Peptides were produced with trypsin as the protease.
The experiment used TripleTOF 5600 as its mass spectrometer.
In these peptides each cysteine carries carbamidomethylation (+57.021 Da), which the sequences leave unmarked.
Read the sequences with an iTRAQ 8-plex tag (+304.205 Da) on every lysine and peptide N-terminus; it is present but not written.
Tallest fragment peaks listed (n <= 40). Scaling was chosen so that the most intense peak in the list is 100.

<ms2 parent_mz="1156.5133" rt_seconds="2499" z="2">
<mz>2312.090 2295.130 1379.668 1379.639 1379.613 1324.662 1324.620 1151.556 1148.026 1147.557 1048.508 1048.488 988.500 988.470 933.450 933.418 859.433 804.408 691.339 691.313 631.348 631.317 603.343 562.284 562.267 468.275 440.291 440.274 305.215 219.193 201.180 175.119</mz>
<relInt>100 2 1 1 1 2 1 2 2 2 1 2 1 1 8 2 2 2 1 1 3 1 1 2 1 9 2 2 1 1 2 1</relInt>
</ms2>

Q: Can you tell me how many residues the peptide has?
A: The peptide has 16 residues.

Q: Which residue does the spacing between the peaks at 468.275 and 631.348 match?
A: Observed difference: 163.073. Matching residue: tyrosine (Y). Residue mass: 163.063.

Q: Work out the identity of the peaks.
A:
175.12: y1
562.28: y4
691.31: y5
804.41: y6
933.45: y7
1048.49: y8
1324.62: y10
468.28: b1
631.35: b2
859.43: b5
988.47: b6
1379.64: b9
440.27: a1
603.34: a2
1147.56: precursor-H2O^2
1148.03: precursor-NH3^2
2312.09: precursor
305.22: cleaved tag

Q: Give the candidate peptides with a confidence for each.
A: YYGGNEYIDEIENLCR [0.99]